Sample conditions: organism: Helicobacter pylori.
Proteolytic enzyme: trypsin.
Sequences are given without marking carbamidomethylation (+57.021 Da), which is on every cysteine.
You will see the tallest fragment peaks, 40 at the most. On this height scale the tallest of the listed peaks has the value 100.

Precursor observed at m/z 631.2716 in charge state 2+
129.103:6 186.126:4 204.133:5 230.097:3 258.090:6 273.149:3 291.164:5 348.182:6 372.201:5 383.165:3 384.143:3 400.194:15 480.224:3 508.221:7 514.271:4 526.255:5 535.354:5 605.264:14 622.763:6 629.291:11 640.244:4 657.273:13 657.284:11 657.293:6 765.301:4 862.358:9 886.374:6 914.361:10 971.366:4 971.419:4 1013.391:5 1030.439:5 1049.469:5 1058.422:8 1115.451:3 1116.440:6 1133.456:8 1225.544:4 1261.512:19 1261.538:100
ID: RNEPCPCGSGK
How sure: 99%
Mods: only the fixed ones; Monoisotopic mass: 1260.5339 Da; Precursor mass error: -4.2 ppm; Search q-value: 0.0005; From protein: Protein translocase subunit SecA (secA, Q9ZL57); Location: 837-847; Organism: Helicobacter pylori; Stretches of unproven order: R1-E3
Peak annotations:
129.10,y1-H2O+
204.13,y2+
291.16,y3+
348.18,y4+
372.20,a3+
383.17,b3-NH3+
400.19,b3+
480.22,b4-NH3+
508.22,y5+
605.26,y6+
622.76,precursor-NH3++
640.24,b5-NH3+
657.27,b5+
765.30,y7+
862.36,y8+
914.36,b7+
971.37,b8+
1058.42,b9+
1115.45,b10+
1261.54,precursor+